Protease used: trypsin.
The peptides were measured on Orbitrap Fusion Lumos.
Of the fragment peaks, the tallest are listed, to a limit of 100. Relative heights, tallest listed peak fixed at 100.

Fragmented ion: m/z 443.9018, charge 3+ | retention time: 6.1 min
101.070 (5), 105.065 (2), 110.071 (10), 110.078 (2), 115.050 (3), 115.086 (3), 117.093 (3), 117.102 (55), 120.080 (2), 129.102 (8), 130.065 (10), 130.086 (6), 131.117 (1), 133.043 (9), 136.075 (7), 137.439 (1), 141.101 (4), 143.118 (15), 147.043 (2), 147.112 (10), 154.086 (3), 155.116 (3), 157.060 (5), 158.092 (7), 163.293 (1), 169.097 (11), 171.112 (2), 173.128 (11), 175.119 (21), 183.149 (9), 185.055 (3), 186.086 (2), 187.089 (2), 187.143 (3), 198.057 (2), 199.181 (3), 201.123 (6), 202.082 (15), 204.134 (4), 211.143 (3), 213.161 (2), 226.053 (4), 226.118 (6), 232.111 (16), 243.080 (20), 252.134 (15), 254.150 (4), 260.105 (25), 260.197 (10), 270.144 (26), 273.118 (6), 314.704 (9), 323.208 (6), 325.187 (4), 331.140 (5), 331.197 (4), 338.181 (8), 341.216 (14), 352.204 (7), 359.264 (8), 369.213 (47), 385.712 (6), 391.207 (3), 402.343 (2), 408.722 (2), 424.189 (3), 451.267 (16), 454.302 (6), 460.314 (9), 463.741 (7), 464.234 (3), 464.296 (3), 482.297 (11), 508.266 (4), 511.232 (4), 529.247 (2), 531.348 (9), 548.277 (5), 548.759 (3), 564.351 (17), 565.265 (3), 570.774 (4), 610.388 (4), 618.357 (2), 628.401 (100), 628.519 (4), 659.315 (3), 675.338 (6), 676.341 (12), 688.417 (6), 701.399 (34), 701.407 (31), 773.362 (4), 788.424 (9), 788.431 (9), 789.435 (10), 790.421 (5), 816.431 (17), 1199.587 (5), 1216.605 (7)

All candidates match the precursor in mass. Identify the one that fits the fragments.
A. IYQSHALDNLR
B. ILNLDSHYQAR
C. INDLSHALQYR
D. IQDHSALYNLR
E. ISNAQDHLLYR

E - ISNAQDHLLYR. Tally of matched b and y ions: 3 for A, 4 for B, 3 for C, 2 for D and 10 for E.

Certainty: 99%
Fragment annotation: 175.119 [y1 +R], 338.181 [y2 +Y], 451.267 [y3 +L], 564.351 [y4 +L], 701.407 [y5 +H], 816.431 [y6 +D], 408.722 [y6^2], 508.266 [y8^2 +AQ], 1216.605 [y10 +SN], 201.123 [b2 +IS], 158.092 [y1-NH3], 463.741 [y7-H2O^2], 464.234 [y7-NH3^2], 1199.587 [y10-NH3], 173.128 [a2], 101.070 [immonium Q], 110.071 [immonium H], 136.075 [immonium Y]
Further peaks fit a co-eluting peptide: VC[Carbamidomethyl]PATVIK, 2+, precursor 444.25. Ions: 147.112 [y1], 260.105 [b2], 260.197 [y2], 359.264 [y3], 460.314 [y4], 531.348 [y5], 628.401 [y6], 788.431 [y7]